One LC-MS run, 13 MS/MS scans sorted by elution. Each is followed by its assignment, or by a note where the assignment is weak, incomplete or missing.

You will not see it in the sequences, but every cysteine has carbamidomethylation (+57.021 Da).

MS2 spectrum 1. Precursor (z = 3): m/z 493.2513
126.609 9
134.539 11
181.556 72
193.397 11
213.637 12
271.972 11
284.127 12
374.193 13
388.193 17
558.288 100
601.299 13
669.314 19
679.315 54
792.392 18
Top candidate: IHNAENIQPGEQK (good, 85%)
Mods: none
Residues the ladder does not order: I1-N6, P9-K13
Peak annotations: {"y5": 558.288, "b6": 679.315, "y6-NH3": 669.314, "b7": 792.392, "b7-NH3++": 388.193, "internal PGE": 284.127}

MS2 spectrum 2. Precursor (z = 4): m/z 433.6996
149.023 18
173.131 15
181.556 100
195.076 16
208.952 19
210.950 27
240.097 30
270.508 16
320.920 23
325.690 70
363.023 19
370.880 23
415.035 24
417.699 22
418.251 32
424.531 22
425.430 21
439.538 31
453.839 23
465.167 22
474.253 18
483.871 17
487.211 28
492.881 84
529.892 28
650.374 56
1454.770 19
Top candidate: no reliable match

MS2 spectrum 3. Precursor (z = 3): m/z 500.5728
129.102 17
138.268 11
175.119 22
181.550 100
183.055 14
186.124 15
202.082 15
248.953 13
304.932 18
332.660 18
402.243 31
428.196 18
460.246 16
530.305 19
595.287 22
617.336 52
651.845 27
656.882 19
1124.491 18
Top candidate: SNAHAECLSQVQR (good, 90%)
Mods: only the fixed ones
Residues the ladder does not order: S1-N2, A3-L8, V11-Q12
Peak annotations: {"y5": 617.336, "y3": 402.243, "y1": 175.119, "y4": 530.305, "b2": 202.082}

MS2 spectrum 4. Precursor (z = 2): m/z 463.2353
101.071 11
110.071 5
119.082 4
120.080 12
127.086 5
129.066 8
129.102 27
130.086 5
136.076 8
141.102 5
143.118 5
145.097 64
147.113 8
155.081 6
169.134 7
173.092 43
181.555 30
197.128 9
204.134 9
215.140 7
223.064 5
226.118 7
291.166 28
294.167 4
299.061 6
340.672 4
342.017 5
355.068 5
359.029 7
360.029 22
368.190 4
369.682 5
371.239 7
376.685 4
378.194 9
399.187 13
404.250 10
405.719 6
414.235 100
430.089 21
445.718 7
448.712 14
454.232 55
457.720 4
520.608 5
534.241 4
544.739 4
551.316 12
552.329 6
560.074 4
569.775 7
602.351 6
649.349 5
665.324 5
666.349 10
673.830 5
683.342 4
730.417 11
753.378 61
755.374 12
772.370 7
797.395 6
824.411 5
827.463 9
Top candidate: TLDAFSSGK (good, 90%)
Mods: none
Residues the ladder does not order: D3-F5
Peak annotations: {"prec-H2O++": 454.232, "y3": 291.166, "y1-H2O": 129.102, "Imm-F": 120.080, "b2-H2O": 197.128, "y4": 378.194, "y2": 204.134, "y1": 147.113, "b2": 215.140, "y8": 824.411, "y1-NH3": 130.086}

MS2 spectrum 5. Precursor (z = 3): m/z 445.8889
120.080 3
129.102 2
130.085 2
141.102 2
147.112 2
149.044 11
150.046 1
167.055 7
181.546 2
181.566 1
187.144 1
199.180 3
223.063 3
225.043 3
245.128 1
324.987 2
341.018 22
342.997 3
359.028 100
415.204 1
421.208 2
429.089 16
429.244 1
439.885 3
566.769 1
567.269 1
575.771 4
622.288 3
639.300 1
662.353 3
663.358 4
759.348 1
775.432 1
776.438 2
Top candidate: unidentified

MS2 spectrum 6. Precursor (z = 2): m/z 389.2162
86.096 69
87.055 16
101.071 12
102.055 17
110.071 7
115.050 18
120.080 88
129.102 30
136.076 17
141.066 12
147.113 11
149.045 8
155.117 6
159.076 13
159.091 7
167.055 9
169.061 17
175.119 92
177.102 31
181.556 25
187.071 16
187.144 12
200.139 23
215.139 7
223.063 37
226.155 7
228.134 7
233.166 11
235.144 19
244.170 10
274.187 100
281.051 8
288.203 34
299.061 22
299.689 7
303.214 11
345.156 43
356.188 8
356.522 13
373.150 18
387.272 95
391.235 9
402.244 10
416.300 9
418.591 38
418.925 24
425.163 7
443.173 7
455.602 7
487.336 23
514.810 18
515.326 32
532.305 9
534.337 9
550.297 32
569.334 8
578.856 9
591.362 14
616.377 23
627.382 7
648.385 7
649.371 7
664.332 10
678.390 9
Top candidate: EGGFIVR (good, 95%)
Mods: none
Residues the ladder does not order: none
Peak annotations: {"y2": 274.187, "y3": 387.272, "y1": 175.119, "Imm-F": 120.080, "Imm-L/I": 86.096, "b4-H2O": 373.150, "internal GG": 115.050, "a1": 102.055, "b2-H2O": 169.061, "b2": 187.071, "internal GG-CO": 87.055, "y5": 591.362, "a2": 159.076, "y4": 534.337, "y6": 648.385}

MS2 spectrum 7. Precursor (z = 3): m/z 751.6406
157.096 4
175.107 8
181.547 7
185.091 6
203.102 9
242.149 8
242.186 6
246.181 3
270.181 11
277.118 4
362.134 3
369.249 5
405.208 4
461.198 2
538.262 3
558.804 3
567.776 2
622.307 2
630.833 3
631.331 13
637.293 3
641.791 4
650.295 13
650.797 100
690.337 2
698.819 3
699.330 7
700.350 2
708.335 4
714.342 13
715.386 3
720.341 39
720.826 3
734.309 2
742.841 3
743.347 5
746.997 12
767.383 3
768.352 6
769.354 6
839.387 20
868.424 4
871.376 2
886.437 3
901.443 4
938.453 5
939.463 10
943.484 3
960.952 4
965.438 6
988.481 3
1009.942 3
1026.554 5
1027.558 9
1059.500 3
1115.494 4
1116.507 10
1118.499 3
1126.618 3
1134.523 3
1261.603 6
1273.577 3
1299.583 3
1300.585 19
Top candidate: no peptide assigned

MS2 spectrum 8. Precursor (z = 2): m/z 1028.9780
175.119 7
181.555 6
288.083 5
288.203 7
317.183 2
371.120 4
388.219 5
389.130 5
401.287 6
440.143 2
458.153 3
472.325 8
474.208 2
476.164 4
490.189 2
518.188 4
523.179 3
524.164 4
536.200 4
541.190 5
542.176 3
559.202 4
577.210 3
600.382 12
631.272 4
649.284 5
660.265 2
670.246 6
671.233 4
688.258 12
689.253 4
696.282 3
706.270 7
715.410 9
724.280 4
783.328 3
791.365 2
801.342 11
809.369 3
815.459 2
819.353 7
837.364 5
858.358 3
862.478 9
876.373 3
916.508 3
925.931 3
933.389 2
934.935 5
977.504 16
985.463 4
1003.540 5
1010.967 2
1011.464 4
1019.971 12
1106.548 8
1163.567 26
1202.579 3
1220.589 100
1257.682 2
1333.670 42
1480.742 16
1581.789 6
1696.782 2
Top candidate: no confident match

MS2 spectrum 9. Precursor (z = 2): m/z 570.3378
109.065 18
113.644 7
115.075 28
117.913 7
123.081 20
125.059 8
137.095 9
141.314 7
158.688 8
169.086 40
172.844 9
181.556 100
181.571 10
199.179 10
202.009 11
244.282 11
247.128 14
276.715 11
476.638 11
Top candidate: unassigned

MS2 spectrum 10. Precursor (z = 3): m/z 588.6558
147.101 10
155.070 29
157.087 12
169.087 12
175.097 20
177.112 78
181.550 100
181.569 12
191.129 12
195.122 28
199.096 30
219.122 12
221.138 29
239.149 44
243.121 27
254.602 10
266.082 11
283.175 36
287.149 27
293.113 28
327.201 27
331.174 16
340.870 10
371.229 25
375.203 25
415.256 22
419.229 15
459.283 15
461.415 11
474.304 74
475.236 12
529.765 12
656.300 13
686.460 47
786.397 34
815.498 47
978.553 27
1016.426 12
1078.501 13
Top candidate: not identified

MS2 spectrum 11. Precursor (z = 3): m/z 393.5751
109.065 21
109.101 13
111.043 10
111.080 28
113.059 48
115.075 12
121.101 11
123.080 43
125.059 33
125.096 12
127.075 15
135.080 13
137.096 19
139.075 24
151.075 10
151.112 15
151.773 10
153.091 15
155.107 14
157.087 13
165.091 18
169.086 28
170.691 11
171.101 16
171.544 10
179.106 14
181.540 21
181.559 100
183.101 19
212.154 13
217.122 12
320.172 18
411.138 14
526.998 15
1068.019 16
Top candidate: no peptide assigned

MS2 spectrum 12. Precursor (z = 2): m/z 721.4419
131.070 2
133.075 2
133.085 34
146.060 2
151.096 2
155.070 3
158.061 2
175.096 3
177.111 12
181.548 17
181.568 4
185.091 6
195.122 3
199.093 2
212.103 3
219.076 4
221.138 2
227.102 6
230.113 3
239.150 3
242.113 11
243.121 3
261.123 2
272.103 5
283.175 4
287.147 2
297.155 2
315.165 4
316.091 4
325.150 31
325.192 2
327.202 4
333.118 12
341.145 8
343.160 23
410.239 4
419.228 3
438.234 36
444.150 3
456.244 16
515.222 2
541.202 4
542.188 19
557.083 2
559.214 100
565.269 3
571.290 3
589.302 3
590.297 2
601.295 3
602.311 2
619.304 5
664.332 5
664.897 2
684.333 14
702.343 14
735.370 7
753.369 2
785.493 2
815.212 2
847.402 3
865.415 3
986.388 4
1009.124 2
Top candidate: not identified

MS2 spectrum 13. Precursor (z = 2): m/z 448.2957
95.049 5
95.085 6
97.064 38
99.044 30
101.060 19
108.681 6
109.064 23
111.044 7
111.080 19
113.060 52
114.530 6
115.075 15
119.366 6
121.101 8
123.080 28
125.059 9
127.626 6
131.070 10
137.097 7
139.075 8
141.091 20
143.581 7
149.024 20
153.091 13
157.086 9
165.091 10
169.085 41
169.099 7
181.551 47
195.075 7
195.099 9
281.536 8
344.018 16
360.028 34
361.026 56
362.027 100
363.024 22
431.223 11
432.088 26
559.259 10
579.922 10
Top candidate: unknown

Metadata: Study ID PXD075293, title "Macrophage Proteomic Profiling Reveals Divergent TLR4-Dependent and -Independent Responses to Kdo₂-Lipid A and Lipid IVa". The sample is from Mus musculus. Immortalized mouse bone-marrow-derived macrophages were stimulated with hexa-acylated Kdo2-lipid A or tetra-acylated lipid IVa extracellularly, by transfection, or by Pam3CSK4 priming followed by transfection (non-canonical inflammasome stimulation), and profiled by label-free proteomics. These runs are a pilot comparing acyloxyacyl hydrolase (AOAH) knockout and wild-type macrophages under double stimulation with Kdo2-lipid A. Recorded for this sample: strain: immortalized bone-marrow-derived macrophages (iBMDM); material: cells; genotype: wild type; treatment: Pam3CSK4 priming then transfected Kdo2-lipid A (double stimulation); time: 6 h priming then 24 h transfection. Digestion: trypsin. Fragmentation was carried out by HCD, with LTQ Orbitrap Elite as the instrument.